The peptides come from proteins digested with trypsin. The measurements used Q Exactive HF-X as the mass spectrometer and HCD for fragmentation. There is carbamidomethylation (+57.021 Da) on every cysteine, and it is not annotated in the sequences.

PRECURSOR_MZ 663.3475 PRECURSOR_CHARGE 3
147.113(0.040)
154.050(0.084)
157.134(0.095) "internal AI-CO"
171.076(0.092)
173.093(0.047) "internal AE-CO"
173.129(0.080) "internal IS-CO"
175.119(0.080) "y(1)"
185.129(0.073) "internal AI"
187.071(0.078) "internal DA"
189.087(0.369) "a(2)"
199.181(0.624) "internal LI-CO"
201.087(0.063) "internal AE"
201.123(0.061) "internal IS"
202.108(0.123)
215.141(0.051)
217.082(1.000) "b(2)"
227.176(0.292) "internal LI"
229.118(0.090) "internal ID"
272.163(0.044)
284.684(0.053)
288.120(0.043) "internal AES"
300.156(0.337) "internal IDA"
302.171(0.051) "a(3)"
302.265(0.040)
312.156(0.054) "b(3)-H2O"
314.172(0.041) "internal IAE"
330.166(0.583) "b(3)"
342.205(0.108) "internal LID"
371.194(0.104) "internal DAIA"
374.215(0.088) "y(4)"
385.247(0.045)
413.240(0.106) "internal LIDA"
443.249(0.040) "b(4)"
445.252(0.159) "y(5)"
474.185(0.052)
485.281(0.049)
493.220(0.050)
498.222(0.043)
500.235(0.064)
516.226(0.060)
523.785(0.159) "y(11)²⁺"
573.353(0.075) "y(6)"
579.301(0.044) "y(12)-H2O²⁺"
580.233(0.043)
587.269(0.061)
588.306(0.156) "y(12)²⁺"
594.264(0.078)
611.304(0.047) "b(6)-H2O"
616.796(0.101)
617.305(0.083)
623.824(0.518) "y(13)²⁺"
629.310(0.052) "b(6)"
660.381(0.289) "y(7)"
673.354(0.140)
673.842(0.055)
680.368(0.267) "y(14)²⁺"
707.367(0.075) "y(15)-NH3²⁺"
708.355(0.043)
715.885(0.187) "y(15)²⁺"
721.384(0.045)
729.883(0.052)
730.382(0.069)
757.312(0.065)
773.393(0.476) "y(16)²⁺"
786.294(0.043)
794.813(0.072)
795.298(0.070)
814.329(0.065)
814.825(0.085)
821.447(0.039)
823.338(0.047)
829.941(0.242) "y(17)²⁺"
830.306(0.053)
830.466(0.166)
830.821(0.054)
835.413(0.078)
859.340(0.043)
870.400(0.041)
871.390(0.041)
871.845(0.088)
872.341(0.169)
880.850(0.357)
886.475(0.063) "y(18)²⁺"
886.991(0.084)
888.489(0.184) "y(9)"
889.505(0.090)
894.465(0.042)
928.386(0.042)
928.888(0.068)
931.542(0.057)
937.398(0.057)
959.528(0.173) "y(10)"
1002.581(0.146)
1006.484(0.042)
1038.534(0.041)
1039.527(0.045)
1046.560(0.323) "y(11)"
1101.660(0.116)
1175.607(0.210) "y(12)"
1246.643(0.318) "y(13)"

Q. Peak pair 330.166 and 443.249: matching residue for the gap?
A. The observed gap, 113.083, agrees with the residue mass of leucine or isoleucine (L/I), 113.084.

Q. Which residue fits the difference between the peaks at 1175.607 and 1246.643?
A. Spacing 71.036 -> alanine (A), residue mass 71.037.

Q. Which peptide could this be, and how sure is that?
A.
#1 SELIDAIAESADISKAAAGR: confident, 99%

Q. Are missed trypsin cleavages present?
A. 1 found, after K15.

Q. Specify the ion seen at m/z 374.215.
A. At m/z 374.215: y(4), corresponding to the last 4 residues (AAGR), charge 1+.

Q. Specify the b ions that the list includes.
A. b2, b3, b4 and b6.

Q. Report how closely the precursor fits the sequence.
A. From the calculated m/z, 663.3480, an error of -0.8 ppm follows.